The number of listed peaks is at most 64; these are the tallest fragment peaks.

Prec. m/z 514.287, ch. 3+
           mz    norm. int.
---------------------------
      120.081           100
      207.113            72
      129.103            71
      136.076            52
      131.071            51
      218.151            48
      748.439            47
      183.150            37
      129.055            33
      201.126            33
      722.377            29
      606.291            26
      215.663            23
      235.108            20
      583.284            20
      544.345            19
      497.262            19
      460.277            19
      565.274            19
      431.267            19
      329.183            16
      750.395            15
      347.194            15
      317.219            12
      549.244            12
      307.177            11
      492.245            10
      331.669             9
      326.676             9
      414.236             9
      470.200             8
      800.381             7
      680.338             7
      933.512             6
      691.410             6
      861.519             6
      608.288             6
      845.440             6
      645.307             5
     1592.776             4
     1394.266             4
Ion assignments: 120.081 F immonium, 129.103 y1-H2O, 748.439 y7, 583.284 b6, 544.345 y5, 565.274 b6-H2O, 431.267 y4, 317.219 y3, 331.669 b7-H2O²⁺, 414.236 y4-NH3, 470.200 b5, 680.338 b7, 691.410 y6, 861.519 y8
Candidate peptides:
1. GSTHSIPIGFLNLGK: almost certain, 99%
Chemical formula: C70H113N19O20; Calculated monoisotopic mass: 1539.8409 Da; Share of listed intensity explained: 37%; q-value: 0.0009; From protein: Ribosomal protein L1, putative (PF3D7_1368400, Q8ID26); Residues: 253-267; Taxon: Plasmodium falciparum; Order not fixed by the main ion series: G1-S5, L13-K15

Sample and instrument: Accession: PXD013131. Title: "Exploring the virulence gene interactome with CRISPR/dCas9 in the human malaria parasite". The sample analysed here came from Plasmodium falciparum 3D7. Sample details: strain: 3D7. Enzymatic digestion was performed using trypsin. Measured on Q Exactive HF-X (HCD).